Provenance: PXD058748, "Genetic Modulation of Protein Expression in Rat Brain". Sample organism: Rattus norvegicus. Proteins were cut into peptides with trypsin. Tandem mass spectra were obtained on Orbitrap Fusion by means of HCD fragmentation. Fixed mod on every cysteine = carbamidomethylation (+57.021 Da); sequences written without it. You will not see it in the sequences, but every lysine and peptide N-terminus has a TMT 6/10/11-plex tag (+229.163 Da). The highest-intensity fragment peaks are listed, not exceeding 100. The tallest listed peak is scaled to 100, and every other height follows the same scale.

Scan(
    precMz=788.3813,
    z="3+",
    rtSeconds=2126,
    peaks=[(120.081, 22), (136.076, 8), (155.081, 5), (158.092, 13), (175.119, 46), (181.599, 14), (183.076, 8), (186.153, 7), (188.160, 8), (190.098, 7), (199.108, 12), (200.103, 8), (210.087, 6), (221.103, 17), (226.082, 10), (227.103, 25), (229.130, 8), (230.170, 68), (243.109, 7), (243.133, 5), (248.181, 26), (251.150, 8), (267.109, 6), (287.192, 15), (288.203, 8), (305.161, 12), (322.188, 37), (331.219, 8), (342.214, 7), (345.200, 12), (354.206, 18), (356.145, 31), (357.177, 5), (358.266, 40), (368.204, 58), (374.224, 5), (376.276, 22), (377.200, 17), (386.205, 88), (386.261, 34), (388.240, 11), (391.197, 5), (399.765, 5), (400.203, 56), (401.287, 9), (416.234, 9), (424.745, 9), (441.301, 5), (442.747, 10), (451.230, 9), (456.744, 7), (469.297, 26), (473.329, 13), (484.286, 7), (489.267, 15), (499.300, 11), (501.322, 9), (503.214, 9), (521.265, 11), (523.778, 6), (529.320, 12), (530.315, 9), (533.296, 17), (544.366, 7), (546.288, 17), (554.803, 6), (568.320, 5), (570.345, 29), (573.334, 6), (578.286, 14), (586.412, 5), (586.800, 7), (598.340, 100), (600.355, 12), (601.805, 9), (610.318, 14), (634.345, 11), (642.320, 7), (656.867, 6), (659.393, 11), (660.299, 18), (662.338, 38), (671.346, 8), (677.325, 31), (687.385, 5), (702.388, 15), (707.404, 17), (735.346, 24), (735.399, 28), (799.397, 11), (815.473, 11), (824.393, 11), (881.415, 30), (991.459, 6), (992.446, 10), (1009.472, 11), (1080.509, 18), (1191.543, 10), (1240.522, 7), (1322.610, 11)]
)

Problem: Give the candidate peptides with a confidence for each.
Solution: GVM[Oxidation]EHLENQAQGFPEEFR
Confidence: 0.99

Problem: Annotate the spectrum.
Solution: 120.081 (F immonium), 158.092 (y1-NH3), 175.119 (y1), 230.170 (cleaved tag), 287.192 (b1), 305.161 (y2-NH3), 322.188 (y2), 356.145 (int(PEE)), 357.177 (int(LEN)), 358.266 (a2), 386.261 (b2), 391.197 (b5-H2O^2), 400.203 (b5^2), 451.230 (y3), 456.744 (b6^2), 469.297 (b3-CH4SO), 503.214 (int(FPEE)), 521.265 (b7^2), 533.296 (b3), 578.286 (b8^2), 598.340 (b4-CH4SO), 634.345 (a4), 642.320 (b9^2), 660.299 (y5-NH3), 662.338 (b4), 677.325 (y5), 735.399 (b5-CH4SO), 799.397 (b5), 824.393 (y6), 881.415 (y7), 991.459 (y8-H2O), 992.446 (y8-NH3), 1009.472 (y8), 1080.509 (y9), 1191.543 (y10-NH3), 1322.610 (y11)

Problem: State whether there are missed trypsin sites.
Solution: None.